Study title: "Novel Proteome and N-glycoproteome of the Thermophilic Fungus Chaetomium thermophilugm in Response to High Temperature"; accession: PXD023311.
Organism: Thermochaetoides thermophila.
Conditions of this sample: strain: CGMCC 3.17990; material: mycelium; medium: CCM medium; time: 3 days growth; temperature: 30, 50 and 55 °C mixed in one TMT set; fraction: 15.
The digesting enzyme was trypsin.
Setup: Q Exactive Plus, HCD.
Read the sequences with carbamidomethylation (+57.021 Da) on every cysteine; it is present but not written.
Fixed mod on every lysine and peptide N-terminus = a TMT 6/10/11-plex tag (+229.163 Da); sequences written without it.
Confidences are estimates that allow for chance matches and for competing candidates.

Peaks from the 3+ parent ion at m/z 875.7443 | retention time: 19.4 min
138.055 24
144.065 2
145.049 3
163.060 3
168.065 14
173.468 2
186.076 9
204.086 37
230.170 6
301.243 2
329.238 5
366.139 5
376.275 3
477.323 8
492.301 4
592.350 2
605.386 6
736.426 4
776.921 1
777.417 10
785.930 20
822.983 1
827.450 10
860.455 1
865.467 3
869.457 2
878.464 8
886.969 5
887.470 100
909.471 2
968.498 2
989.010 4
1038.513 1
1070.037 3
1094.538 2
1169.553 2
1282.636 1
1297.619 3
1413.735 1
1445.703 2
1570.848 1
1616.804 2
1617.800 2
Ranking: {"VYLMEN(HexNAc2Hex4)DTK": "90%"}
Mods: an N-glycan of composition HexNAc2Hex4 on N6; Calculated mass: 2624.2179 Da; Mass error: -2.6 ppm; Intensity explained: 80%; Bond coverage: 8 of 8; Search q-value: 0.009; Source protein: Glucanase (CTHT_0031000, G0S477); Protein positions: 127-135; Order taken from the database: none
Ion assignments: 887.470 Y1^2; 204.086 HexNAc oxonium; 138.055 HexNAc fragment oxonium; 785.930 Y0^2; 168.065 HexNAc-2H2O oxonium; 186.076 HexNAc-H2O oxonium; 477.323 y2; 605.386 b3; 230.170 tag ion; 366.139 HexHexNAc oxonium; 329.238 b1; 492.301 b2; 989.010 Y2^2; 736.426 b4; 1070.037 Y3^2; 376.275 y1; 865.467 b5; 301.243 a1; 1094.538 b7; 592.350 y3; 144.065 HexNAc fragment oxonium; 1570.848 Y0